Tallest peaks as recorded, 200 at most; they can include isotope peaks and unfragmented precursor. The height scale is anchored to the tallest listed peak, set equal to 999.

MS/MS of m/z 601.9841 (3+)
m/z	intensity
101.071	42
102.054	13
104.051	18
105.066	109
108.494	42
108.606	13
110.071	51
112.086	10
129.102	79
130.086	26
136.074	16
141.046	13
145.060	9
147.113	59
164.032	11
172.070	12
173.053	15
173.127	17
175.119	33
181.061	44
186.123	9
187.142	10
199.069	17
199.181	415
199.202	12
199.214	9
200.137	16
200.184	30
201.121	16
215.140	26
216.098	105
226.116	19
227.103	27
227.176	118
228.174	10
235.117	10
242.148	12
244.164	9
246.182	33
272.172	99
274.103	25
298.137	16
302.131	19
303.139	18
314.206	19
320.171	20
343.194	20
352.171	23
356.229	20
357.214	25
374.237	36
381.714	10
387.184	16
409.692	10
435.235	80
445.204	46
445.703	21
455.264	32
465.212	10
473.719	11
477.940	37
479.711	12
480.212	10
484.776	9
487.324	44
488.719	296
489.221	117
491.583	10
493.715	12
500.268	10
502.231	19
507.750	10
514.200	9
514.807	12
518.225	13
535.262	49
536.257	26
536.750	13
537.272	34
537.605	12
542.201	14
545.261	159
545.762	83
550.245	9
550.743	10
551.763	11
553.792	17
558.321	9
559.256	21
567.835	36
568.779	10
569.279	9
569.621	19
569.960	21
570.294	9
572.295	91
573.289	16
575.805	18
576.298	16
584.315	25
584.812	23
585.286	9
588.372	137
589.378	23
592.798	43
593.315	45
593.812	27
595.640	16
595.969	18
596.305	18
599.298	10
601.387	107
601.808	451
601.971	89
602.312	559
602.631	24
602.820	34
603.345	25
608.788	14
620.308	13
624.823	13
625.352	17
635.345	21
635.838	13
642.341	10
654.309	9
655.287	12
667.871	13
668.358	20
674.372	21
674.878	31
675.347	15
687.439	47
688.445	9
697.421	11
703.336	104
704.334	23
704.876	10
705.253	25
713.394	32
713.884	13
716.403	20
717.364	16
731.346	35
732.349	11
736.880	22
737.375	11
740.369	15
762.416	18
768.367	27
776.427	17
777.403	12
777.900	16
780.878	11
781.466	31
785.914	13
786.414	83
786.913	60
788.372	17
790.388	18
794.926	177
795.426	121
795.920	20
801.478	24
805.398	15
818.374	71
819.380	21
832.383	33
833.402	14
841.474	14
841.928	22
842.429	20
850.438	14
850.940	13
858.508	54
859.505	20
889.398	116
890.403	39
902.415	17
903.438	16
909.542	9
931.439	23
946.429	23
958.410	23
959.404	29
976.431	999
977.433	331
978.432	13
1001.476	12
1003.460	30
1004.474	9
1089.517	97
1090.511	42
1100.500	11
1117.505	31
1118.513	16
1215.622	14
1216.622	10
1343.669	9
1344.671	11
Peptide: SQYRPGEQGNVTIQVK [99%]
Calculated monoisotopic mass: 1802.9275 Da; Mass error: +1.6 ppm; Bond coverage: 12 of 15; Stretches of unproven order: S1-Q2, P5-E7
Marked peaks: 101.071 is imm(Q) | 102.054 is imm(E) | 112.086 is imm(R-17) | 129.102 is y1-18 | 130.086 is y1-17 | 136.074 is imm(Y) | 147.113 is y1 | 199.069 is b2-17 | 216.098 is b2 | 244.164 is y4^2 | 246.182 is y2 | 356.229 is y3-18 | 357.214 is y3-17 | 374.237 is y3 | 409.692 is b7^2 | 465.212 is b8-17^2 | 473.719 is b8^2 | 484.776 is y9-18^2 | 487.324 is y4 | 493.715 is b9-17^2 | 502.231 is b9^2 | 535.262 is b4 | 550.245 is b10-18^2 | 550.743 is b10-17^2 | 559.256 is b10^2 | 588.372 is y5 | 589.378 is y5 isotope | 608.788 is b11^2 | 635.345 is y12^2 | 687.439 is y6 | 688.445 is y6 isotope | 704.876 is y13-17^2 | 713.394 is y13^2 | 785.914 is y14-18^2 | 786.414 is y14-17^2 | 786.913 is y14-17^2 isotope | 790.388 is a7 | 794.926 is y14^2 | 795.426 is y14^2 isotope | 795.920 is y14^2 2nd isotope | 801.478 is y7 | 818.374 is b7 | 819.380 is b7 isotope | 841.474 is y8-17 | 850.438 is y15-17^2 | 850.940 is y15-17^2 isotope | 858.508 is y8 | 859.505 is y8 isotope | 946.429 is b8 | 1003.460 is b9 | 1117.505 is b10 | 1118.513 is b10 isotope
Apparently also in the isolation window: IISGEMHYPR (2+, m/z 601.80): 175.119 is y1 | 227.176 is b2 | 272.172 is y2 | 314.206 is b3 | 435.235 is y3 | 500.268 is b5 | 572.295 is y4 | 703.336 is y5 | 768.367 is b7 | 832.383 is y6 | 889.398 is y7 | 931.439 is b8 | 976.431 is y8 | 1089.517 is y9

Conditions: The specimen is from Akkermansia muciniphila ATCC BAA-835. Experimental condition: strain: MucT (ATCC BAA-835); material: cells; medium: basal medium; treatment: vehicle control; time: 21 h. Digested with trypsin. Note that the data were acquired on Orbitrap Exploris 480 with HCD fragmentation.